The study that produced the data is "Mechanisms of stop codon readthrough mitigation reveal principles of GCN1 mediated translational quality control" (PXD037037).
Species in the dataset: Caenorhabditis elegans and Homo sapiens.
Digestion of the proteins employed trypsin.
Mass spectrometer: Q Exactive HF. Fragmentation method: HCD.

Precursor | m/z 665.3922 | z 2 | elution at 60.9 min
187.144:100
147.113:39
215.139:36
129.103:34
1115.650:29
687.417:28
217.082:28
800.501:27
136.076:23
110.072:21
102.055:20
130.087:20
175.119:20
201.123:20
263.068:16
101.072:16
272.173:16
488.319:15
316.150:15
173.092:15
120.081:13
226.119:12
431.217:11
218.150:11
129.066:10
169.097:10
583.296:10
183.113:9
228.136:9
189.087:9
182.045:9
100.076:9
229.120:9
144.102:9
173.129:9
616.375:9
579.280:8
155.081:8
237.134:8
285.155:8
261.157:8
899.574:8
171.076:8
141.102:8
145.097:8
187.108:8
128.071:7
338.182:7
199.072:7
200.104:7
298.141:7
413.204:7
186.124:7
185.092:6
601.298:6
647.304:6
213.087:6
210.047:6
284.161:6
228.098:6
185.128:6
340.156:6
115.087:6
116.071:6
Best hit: TISEVIAQGK[Carbamidomethyl]VK 70%
Ions assigned: 187.144 [a2] | 147.113 [y1] | 215.139 [b2] | 129.103 [y1-H2O] | 1115.650 [y10] | 687.417 [y6] | 800.501 [y7] | 102.055 [imm E] | 130.087 [y1-NH3] | 101.072 [imm Q] | 488.319 [y4] | 316.150 [int SEV] | 431.217 [b4] | 616.375 [y5] | 899.574 [y8] | 298.141 [int SEV-H2O] | 413.204 [b4-H2O] | 284.161 [b3-H2O]